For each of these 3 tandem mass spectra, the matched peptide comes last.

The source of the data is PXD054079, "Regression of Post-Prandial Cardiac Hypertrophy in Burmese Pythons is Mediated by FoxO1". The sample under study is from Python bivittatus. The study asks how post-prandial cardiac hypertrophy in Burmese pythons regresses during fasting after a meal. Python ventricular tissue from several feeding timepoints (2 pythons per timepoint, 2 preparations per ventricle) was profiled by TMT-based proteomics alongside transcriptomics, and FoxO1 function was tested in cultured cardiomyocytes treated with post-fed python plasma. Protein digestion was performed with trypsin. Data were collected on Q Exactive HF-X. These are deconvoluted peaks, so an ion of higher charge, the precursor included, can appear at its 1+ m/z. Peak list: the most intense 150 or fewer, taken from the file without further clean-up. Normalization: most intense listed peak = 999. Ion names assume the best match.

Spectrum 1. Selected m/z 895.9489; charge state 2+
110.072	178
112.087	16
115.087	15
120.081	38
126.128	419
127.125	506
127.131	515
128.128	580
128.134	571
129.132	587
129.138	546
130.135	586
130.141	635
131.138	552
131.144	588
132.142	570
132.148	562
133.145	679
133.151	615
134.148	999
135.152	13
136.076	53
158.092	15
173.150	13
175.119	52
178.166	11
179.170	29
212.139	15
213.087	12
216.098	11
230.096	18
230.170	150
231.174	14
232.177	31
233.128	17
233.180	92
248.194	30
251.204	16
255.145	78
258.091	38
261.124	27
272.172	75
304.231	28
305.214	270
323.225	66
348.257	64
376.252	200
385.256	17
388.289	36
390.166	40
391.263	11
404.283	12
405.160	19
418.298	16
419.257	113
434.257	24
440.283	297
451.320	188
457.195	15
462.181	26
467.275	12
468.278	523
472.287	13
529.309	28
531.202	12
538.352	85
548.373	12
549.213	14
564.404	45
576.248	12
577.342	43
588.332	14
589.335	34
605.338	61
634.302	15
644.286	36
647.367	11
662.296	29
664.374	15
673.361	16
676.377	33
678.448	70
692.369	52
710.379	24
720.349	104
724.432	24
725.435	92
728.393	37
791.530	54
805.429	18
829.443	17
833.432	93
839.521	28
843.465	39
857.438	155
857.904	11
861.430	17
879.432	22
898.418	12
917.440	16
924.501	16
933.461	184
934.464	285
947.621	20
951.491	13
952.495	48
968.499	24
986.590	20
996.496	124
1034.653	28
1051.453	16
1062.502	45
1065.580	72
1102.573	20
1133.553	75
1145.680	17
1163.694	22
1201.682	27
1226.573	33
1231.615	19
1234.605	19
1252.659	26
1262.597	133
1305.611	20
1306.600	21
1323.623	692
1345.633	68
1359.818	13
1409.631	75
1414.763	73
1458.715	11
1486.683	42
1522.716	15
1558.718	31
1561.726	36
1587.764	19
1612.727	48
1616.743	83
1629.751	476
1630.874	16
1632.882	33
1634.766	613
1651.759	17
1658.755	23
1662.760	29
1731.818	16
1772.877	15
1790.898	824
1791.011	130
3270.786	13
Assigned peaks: 175.119 y(1); 272.172 y(2); 385.256 y(3); 472.287 y(4); 529.309 y(5); 676.377 y(6); 933.461 y(8); 1062.502 y(9); 468.278 b(1); 728.393 b(3); 857.438 b(4); 158.092 y(1)-NH3; 255.145 y(2)-NH3; 710.379 b(3)-H2O; 440.283 a(1); 829.443 a(4); 112.087 imm R-NH3; 120.081 imm F; 136.076 imm Y; 305.214 cleaved tag; 126.128 reporter ion; 127.125 reporter ion; 127.131 reporter ion; 128.128 reporter ion; 128.134 reporter ion; 129.132 reporter ion; 129.138 reporter ion; 130.135 reporter ion; 130.141 reporter ion; 131.138 reporter ion; 131.144 reporter ion; 132.142 reporter ion; 132.148 reporter ion; 133.145 reporter ion; 133.151 reporter ion; 134.148 reporter ion; 135.152 reporter ion; 934.464 y(8) isotope
Proposed peptides:
- [+304.2071]-YPYEPC[+57.0215]FGSLPR with an M+1 precursor 99%

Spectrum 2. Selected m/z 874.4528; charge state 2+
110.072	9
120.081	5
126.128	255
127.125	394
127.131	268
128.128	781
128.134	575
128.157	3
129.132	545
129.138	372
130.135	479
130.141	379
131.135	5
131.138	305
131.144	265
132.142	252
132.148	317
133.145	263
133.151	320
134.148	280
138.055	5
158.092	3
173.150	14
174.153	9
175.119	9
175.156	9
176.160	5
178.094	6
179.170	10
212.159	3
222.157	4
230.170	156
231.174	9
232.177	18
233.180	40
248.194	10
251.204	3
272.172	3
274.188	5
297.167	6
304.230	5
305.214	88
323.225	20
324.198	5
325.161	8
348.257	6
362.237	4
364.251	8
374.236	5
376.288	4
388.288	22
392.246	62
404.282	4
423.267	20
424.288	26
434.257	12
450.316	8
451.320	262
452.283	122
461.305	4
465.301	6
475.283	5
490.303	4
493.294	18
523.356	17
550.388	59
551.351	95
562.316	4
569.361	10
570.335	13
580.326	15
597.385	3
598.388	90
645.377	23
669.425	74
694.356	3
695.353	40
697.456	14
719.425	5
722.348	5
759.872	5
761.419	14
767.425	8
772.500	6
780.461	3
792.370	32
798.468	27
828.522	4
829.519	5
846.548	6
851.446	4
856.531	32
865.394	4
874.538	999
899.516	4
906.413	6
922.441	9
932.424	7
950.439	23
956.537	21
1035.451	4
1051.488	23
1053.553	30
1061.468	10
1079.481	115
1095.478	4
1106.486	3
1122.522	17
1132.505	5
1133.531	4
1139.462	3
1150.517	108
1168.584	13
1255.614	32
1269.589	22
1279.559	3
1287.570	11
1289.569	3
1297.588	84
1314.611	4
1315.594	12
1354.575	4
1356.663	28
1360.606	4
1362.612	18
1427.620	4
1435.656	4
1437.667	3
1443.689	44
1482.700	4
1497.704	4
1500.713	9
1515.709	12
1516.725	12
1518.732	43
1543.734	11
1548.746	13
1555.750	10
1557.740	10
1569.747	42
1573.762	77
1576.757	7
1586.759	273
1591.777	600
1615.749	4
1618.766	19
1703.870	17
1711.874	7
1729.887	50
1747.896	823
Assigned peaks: 451.320 y(1); 598.388 y(2); 669.425 y(3); 798.468 y(4); 899.516 y(5); 956.537 y(6); 1053.553 y(7); 1168.584 y(8); 1255.614 y(9); 1356.663 y(10); 392.246 b(1); 493.294 b(2); 580.326 b(3); 695.353 b(4); 792.370 b(5); 950.439 b(7); 1079.481 b(8); 1150.517 b(9); 1297.588 b(10); 780.461 y(4)-H2O; 475.283 b(2)-H2O; 562.316 b(3)-H2O; 932.424 b(7)-H2O; 1061.468 b(8)-H2O; 1132.505 b(9)-H2O; 364.251 a(1); 465.301 a(2); 922.441 a(7); 1051.488 a(8); 1122.522 a(9); 1269.589 a(10); 1747.896 parent; 120.081 imm F; 305.214 cleaved tag; 126.128 reporter ion; 127.125 reporter ion; 127.131 reporter ion; 128.128 reporter ion; 128.134 reporter ion; 129.132 reporter ion; 129.138 reporter ion; 130.135 reporter ion; 130.141 reporter ion; 131.135 reporter ion; 131.138 reporter ion; 131.144 reporter ion; 132.142 reporter ion; 132.148 reporter ion; 133.145 reporter ion; 133.151 reporter ion; 134.148 reporter ion
Proposed peptides:
- [+304.2071]-STSDN[-17.0265]GTEAFK[+304.2071] 90%

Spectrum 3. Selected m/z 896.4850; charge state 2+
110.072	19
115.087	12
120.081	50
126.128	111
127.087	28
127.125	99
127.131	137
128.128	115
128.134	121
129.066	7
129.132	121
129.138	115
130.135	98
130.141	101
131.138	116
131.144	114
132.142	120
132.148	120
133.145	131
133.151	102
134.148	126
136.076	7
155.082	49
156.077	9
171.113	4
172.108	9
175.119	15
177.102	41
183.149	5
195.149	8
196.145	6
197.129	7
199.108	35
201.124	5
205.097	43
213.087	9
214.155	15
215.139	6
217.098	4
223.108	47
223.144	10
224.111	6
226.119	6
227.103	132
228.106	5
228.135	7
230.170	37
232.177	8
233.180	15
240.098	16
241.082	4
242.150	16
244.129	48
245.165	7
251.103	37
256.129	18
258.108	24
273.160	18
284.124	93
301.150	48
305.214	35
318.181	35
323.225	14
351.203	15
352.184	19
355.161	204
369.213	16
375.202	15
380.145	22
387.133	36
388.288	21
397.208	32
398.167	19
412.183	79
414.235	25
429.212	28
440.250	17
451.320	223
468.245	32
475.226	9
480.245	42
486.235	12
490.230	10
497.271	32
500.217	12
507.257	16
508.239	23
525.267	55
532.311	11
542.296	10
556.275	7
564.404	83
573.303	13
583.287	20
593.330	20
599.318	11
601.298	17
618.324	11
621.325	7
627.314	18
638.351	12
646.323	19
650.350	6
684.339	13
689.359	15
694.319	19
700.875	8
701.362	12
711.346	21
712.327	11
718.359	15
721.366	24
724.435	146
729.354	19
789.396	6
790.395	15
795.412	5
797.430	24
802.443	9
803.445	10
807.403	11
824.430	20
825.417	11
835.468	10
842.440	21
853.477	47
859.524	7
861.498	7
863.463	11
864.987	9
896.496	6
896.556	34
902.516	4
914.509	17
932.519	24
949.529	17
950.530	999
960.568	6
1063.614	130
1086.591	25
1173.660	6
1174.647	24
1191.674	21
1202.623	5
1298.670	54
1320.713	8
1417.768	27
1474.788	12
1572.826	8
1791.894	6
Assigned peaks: 451.320 y(1); 564.404 y(2); 724.435 y(3); 853.477 y(4); 950.530 y(5); 1063.614 y(6); 532.311 y(6) 2+; 1191.674 y(7); 1320.713 y(8); 1417.768 y(9); 1474.788 y(10); 205.097 b(2); 318.181 b(3); 375.202 b(4); 601.298 b(6); 729.354 b(7); 842.440 b(8); 835.468 y(4)-H2O; 932.519 y(5)-H2O; 1173.660 y(7)-H2O; 1174.647 y(7)-NH3; 700.875 y(9)-NH3 2+; 583.287 b(6)-H2O; 711.346 b(7)-H2O; 712.327 b(7)-NH3; 824.430 b(8)-H2O; 825.417 b(8)-NH3; 177.102 a(2); 573.303 a(6); 701.362 a(7); 127.087 internal GP-CO; 155.082 internal GP; 171.113 internal LG; 199.108 internal PE-CO; 214.155 internal QL-CO; 227.103 internal PE; 240.098 internal EQ-H2O; 242.150 internal QL; 258.108 internal EQ; 284.124 internal GPE; 355.161 internal PEQ; 387.133 internal PEC[+57.0215]; 397.208 internal LGPE; 412.183 internal GPEQ; 468.245 internal PEQL; 500.217 internal LPEC[+57.0215]; 120.081 imm F; 305.214 cleaved tag; 126.128 reporter ion; 127.125 reporter ion; 127.131 reporter ion; 128.128 reporter ion; 128.134 reporter ion; 129.132 reporter ion; 129.138 reporter ion; 130.135 reporter ion; 130.141 reporter ion; 131.138 reporter ion; 131.144 reporter ion; 132.142 reporter ion; 132.148 reporter ion; 133.145 reporter ion; 133.151 reporter ion; 134.148 reporter ion; 228.106 internal PE isotope
Proposed peptides:
- GFLGPEQLPEC[+57.0215]LK[+304.2071] 99%